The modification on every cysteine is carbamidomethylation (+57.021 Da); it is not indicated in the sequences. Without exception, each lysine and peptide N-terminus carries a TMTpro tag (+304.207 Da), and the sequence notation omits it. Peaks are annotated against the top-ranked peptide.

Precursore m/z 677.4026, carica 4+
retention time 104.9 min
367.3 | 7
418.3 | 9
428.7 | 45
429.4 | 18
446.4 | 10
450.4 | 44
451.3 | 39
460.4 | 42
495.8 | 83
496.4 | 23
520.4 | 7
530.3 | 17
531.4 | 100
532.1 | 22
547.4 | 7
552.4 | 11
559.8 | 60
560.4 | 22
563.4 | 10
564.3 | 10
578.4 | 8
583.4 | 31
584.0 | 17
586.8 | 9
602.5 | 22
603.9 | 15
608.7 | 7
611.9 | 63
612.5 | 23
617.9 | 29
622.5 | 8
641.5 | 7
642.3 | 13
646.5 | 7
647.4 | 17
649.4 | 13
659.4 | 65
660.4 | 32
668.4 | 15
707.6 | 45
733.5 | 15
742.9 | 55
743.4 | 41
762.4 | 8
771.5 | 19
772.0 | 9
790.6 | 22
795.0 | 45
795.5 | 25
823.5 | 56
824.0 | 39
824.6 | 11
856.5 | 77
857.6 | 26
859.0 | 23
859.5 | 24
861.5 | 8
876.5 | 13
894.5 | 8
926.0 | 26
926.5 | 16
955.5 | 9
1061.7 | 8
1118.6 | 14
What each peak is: 418.3: y4 | 531.4: y5 +L | 856.5: y8 +PDL | 428.7: y8 2+ | 955.5: y9 +V | 583.4: y11 2+ +PI | 611.9: y12 2+ +G | 647.4: y13 2+ +A | 795.0: y16 2+ +PVV | 823.5: y17 2+ +G | 859.5: y18 2+ +A | 894.5: y19 2+ +A | 602.5: b3 +ALI | 659.4: b4 +G | 1061.7: b8 | 1118.6: b9 +G | 608.7: b10 2+ +P | 707.6: b12 2+ +VV | 742.9: b13 2+ +A | 771.5: b14 2+ +G | 876.5: b16 2+ +PI | 926.0: b17 2+ +V | 641.5: b4-H2O | 762.4: b14-H2O 2+ | 660.4: b4 isotope | 857.6: y8 isotope
Best match: ALIGPYAAGPVVAGPIVPDLLAATR (99%)
Mods: only the fixed ones; Calculated mass: 2705.5805 Da; Precursor mass error: +0.3 ppm; Source protein: Regulator of polyketide synthase expression (KY5_2464, A0A291Q7A4); Location: 260-284; Taxon: Streptomyces formicae; Precursor neutral mass: 2705.581 Da

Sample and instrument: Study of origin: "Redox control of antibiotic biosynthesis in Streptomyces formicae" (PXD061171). Species sampled: Streptomyces formicae. Sample conditions: material: whole-cell biomass; medium: SFM agar; time: 5 days growth. The proteins had been digested by trypsin. Fragmentation was carried out by CID, with Orbitrap Eclipse as the instrument. Fragment masses are of low resolution, good to about 0.5 m/z.